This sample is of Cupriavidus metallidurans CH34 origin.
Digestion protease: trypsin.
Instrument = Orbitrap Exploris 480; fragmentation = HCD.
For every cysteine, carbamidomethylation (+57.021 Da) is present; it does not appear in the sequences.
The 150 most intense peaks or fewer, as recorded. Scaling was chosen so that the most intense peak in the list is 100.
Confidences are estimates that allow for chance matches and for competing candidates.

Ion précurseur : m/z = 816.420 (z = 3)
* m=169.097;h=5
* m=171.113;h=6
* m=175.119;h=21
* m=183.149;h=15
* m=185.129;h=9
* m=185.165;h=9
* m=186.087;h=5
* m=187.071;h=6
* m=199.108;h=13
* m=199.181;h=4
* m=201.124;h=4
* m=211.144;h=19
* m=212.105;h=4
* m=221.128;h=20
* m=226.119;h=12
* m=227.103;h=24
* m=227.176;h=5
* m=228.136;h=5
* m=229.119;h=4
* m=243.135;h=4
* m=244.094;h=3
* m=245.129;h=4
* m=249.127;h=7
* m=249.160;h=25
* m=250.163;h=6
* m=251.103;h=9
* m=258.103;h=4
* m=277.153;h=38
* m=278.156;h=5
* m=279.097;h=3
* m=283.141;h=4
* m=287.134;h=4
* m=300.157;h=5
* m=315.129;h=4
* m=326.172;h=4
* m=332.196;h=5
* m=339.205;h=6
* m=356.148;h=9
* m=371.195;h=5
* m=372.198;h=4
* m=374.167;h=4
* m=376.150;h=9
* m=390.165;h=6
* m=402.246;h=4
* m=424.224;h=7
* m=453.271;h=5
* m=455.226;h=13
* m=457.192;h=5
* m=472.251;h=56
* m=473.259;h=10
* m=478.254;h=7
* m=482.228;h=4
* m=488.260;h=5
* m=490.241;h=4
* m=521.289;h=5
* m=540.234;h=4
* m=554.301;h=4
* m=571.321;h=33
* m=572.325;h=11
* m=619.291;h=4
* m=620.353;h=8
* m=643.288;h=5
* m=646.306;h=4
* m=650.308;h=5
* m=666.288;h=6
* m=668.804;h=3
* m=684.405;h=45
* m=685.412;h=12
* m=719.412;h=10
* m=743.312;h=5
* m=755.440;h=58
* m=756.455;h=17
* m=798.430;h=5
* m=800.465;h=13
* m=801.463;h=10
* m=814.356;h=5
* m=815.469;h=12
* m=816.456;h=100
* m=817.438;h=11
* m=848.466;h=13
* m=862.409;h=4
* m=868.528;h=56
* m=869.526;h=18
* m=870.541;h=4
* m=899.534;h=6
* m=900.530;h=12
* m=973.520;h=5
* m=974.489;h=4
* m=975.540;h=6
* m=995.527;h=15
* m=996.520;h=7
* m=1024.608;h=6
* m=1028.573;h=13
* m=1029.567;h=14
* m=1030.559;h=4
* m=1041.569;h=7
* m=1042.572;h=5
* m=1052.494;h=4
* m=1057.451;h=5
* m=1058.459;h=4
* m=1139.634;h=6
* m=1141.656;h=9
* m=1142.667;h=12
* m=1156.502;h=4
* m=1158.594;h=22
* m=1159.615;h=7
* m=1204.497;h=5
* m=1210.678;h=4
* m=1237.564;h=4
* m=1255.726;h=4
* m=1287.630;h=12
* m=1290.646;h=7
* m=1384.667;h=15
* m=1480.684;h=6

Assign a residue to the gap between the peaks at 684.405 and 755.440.
The gap equals 71.035 and corresponds to alanine (A), which has a residue mass of 71.037.

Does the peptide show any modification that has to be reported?
Negative.

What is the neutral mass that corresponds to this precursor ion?
Neutral mass = 3 × (m/z − 1.00728) = 2446.238 Da.

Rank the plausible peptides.
IYFPEETTANAADGVLALVPAER [0.99]

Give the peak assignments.
| m/z | ion |
|---|---|
| 175.119 | y1 |
| 472.251 | y4 |
| 571.321 | y5 |
| 684.405 | y6 |
| 755.440 | y7 |
| 868.528 | y8 |
| 1024.608 | y10 |
| 1139.634 | y11 |
| 1210.678 | y12 |
| 277.153 | b2 |
| 424.224 | b3 |
| 650.308 | b5 |
| 1052.494 | b9 |
| 1237.564 | b11 |
| 1480.684 | b14 |
| 287.134 | y2-NH3 |
| 455.226 | y4-NH3 |
| 554.301 | y5-NH3 |
| 1158.594 | y22-H2O²⁺ |
| 862.409 | b7-H2O |
| 249.160 | a2 |
| 169.097 | int(PA) |
| 185.129 | int(LA) |
| 186.087 | int(AN) |
| 187.071 | int(AD) |
| 199.108 | int(PE-CO) |
| 227.103 | int(PE) |
| 244.094 | int(ADG) |
| 245.129 | int(FP) |
| 315.129 | int(AADG) |
| 356.148 | int(PEE) |
| 457.192 | int(PEET) |
| 250.163 | a2 M+1 |
| 278.156 | b2 M+1 |
| 473.259 | y4 M+1 |
| 572.325 | y5 M+1 |
| 685.412 | y6 M+1 |
| 869.526 | y8 M+1 |
Probable co-eluting peptide: DYPLIEVGVLELNR (2+, m/z 815.45): b2 279.097, b3 376.150, y3 402.246, y7 800.465, y8 899.534, y9 1028.573, y10 1141.656